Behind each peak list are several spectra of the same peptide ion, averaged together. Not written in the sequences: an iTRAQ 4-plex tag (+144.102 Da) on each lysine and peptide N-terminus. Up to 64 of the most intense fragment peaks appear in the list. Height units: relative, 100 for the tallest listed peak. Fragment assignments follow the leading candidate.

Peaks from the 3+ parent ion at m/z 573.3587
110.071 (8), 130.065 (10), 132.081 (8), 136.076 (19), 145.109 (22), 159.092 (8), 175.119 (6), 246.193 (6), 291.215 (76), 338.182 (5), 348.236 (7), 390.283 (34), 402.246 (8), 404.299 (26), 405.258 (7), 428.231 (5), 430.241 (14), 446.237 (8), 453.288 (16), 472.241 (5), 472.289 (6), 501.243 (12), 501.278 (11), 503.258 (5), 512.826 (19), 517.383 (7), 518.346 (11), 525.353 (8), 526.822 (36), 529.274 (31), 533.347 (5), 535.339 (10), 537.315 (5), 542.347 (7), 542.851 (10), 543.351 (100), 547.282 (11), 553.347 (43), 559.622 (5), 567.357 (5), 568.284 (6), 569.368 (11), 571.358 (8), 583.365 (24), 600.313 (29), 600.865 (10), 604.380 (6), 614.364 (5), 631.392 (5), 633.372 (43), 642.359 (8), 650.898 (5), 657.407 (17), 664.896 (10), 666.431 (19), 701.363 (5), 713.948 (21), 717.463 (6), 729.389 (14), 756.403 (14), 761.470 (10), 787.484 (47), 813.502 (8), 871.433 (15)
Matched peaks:
mz,ion
291.215,y1
390.283,y2
553.347,y3
666.431,y4
813.502,y5
543.351,y6(2+)
600.865,y7(2+)
657.407,y8(2+)
713.948,y9(2+)
405.258,b2
518.346,b3
633.372,b4
453.288,b5(2+)
526.822,b6(2+)
583.365,b7(2+)
664.896,b8(2+)
535.339,y3-H2O
567.357,p-H2O(3+)
136.076,immonium Y
145.109,tag ion
Potential peptides: {"FLLDKFLYVK": "99%"}
Modified residues: only the fixed ones
Molecular formula: C78[13C]9H136N15[15N]3O17
Monoisotopic mass: 1717.0544 Da
Share of listed intensity explained: 54%
Order taken from the database: none

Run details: The material is from Plasmodium falciparum. Fragmentation was done with HCD.